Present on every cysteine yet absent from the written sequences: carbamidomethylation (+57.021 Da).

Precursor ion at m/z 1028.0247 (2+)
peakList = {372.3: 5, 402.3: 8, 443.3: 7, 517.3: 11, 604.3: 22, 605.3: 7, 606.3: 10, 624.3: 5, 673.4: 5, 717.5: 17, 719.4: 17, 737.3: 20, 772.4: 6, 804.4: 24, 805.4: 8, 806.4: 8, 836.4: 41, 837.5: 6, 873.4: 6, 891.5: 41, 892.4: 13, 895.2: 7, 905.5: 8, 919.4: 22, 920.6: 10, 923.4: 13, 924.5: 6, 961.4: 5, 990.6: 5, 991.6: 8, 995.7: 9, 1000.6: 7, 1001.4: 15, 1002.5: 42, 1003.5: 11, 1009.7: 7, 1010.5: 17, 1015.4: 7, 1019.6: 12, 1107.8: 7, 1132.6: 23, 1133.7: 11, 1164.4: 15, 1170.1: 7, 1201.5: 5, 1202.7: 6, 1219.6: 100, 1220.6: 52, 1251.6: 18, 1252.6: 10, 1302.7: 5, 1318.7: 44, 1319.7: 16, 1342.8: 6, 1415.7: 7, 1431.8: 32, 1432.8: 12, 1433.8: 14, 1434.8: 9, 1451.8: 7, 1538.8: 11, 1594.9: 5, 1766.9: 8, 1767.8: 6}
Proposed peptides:
- ELM[Oxidation]AYLVSLQSSLSDINR (confident)
Calculated mass: 2054.0354 Da; Matched intensity: 80%; Bond coverage: 12 of 17; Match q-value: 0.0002; Source protein: phosphoglucomutase (alpha-D-glucose-1,6-bisphosphate-dependent) (KP509_27G009600, A0A8T2RF79); Location: 458-475; Stretches of unproven order: E1-A4, L9-Q10, N17-R18
Peak labels: 372.3 = b3-18; 402.3 = y3; 443.3 = b4-18; 517.3 = y4; 604.3 = y5; 605.3 = y5 isotope; 606.3 = b5-18; 624.3 = b5; 717.5 = y6; 719.4 = b6-18; 737.3 = b6; 804.4 = y7; 805.4 = y7 isotope; 836.4 = b7; 837.5 = b7 isotope; 873.4 = y8-18; 891.5 = y8; 892.4 = y8 isotope; 905.5 = b8-18; 923.4 = b8; 924.5 = b8 isotope; 1001.4 = y9-18; 1002.5 = y9-17; 1003.5 = y9-17 isotope; 1132.6 = y10; 1133.7 = y10 isotope; 1201.5 = y11-18; 1202.7 = y11-17; 1219.6 = y11; 1220.6 = y11 isotope; 1251.6 = b11; 1252.6 = b11 isotope; 1318.7 = y12; 1319.7 = y12 isotope; 1431.8 = y13; 1432.8 = y13 isotope; 1433.8 = b13-18; 1434.8 = b13-18 isotope; 1451.8 = b13; 1538.8 = b14; 1594.9 = y14; 1766.9 = b16; 1767.8 = b16 isotope

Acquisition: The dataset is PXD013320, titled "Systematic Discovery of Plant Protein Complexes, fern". The sample was obtained from Ceratopteris richardii. Conditions of this sample: run type: fraction series; material: frond extract; extract: native extract, size exclusion chromatography. The protease used was trypsin. Measurements were performed with Orbitrap Fusion as the instrument. Fragment tolerance: 0.5 m/z.